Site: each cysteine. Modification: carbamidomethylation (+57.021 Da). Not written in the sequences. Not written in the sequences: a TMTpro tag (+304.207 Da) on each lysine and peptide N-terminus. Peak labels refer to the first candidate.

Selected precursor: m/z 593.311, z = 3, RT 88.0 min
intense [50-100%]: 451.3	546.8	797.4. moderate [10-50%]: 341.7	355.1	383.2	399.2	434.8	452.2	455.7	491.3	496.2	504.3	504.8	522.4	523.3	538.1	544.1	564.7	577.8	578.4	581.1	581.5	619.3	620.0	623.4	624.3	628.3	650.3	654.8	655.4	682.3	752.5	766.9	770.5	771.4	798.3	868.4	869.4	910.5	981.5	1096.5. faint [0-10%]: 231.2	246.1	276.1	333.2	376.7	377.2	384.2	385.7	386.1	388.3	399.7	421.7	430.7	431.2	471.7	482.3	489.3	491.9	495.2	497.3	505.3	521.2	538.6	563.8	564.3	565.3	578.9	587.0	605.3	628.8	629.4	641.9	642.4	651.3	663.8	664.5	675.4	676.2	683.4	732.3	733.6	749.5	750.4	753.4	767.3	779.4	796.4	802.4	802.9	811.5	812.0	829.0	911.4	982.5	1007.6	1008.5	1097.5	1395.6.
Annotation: 246.1 [y2]; 341.7 [y5^2]; 383.2 [y3]; 384.2 [y3 M+1]; 399.2 [y6^2]; 434.8 [y7^2]; 455.7 [b5^2]; 491.3 [y8^2 or b6^2]; 496.2 [y4]; 497.3 [y4 M+1]; 521.2 [b2]; 564.7 [y9^2]; 641.9 [b8^2]; 650.3 [b3]; 651.3 [b3 M+1]; 682.3 [y5]; 683.4 [y5 M+1]; 766.9 [b10^2]; 797.4 [y6 or b4]; 802.4 [b11^2]; 868.4 [y7]; 869.4 [y7 M+1]; 910.5 [b5]; 911.4 [b5 M+1]; 981.5 [y8 or b6]; 1096.5 [b7]; 1097.5 [b7 M+1]; 1395.6 [b9]
Proposed sequence: SEEFLADWLHAR - very strong
PTMs: only the fixed ones; Formula: C75[13C]7H121N19[15N]2O23; Calculated monoisotopic mass: 1776.9120 Da; Matched intensity: 35%; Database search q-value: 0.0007; From protein: L-fuco-beta-pyranose dehydrogenase (KY5_1356c, A0A291Q4I1); Protein positions: 74-85; Observed mass: 1776.911 Da; Stretches of unproven order: S1-E2, F4-L5

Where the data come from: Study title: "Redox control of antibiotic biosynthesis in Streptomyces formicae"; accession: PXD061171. Sample from Streptomyces formicae. The sample: material: whole-cell biomass; medium: SFM agar; time: 5 days growth. The peptides result from digestion with trypsin. Precursors were fragmented using CID; instrument: Orbitrap Eclipse. Low-resolution MS/MS; allow 0.5 m/z on fragment masses.